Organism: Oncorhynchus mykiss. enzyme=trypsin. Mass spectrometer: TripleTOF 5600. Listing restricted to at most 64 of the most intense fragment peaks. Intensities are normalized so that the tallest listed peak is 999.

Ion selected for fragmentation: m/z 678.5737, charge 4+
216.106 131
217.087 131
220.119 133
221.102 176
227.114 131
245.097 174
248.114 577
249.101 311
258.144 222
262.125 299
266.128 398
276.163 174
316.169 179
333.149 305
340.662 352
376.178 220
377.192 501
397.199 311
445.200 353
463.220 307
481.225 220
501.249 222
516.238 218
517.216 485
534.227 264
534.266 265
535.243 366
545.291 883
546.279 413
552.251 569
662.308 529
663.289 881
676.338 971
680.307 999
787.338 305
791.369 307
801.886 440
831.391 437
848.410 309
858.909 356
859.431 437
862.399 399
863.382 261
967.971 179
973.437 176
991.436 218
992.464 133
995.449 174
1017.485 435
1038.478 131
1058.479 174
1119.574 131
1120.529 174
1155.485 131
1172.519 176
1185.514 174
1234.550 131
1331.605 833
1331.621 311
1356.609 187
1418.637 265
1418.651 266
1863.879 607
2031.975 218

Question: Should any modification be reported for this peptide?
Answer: No, nothing to report.

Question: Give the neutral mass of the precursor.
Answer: Take the m/z, subtract 1.00728, multiply what remains by 4, and you get 2710.266 Da.

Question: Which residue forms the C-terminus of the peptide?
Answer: Lysine (K)

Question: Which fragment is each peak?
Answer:
545.291 y(5)
676.338 y(6)
791.369 y(7)
862.399 y(8)
991.436 y(9)
1234.550 y(11)
1331.621 y(12)
1418.651 y(13)
801.886 y(15)++
858.909 y(16)++
1863.879 y(17)
967.971 y(18)++
2031.975 y(19)
266.128 b(2)
481.225 b(4)
552.251 b(5)
680.307 b(6)
340.662 b(6)++
848.410 b(8)
258.144 y(2)-H2O
973.437 y(9)-H2O
248.114 b(2)-H2O
249.101 b(2)-NH3
376.178 b(3)-H2O
662.308 b(6)-H2O
663.289 b(6)-NH3
501.249 internal PAFNA

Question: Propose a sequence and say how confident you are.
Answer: QHQSAQPAFNALSPDKEADMPATEK 99%

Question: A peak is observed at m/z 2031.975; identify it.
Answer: m/z 2031.975 = y(19); the last 19 residues (PAFNALSPDKEADMPATEK), charge 1+.